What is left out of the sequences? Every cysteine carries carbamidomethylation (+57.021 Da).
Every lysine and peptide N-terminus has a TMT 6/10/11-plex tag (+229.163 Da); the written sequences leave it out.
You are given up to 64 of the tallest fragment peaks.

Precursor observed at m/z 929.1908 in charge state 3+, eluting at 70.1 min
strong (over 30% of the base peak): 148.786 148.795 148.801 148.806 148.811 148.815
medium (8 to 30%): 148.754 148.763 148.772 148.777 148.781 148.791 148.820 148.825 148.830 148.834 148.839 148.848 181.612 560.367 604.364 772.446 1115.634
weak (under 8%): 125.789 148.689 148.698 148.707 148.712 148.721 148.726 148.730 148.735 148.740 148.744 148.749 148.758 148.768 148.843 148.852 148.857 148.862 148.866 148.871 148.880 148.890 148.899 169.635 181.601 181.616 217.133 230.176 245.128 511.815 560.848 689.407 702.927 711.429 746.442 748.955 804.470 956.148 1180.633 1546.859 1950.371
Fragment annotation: 560.367 -> y3+ | 560.848 -> b6++ | 604.364 -> b7++ | 689.407 -> y4+ | 711.429 -> b9++ | 772.446 -> y5-CH4SO+ | 1115.634 -> y8-CH4SO+
ID: KFTGEVSLTGQPFVM[Oxidation]EPSK [highly likely, 90%]
Theoretical neutral mass: 2784.5340 Da; Share of listed intensity explained: 8%; Bond coverage: 5 of 18; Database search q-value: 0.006; Precursor neutral mass: 2784.551 Da; Order taken from the database: K1-V6, L8-T9, G10-M15, P17-K19

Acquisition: The sample material stems from Escherichia coli. Sample details: strain: DH5-alpha; material: cell lysate digest; medium: LB broth. Peptides were generated by digestion with trypsin. Which instrument and fragmentation? Orbitrap Fusion and HCD.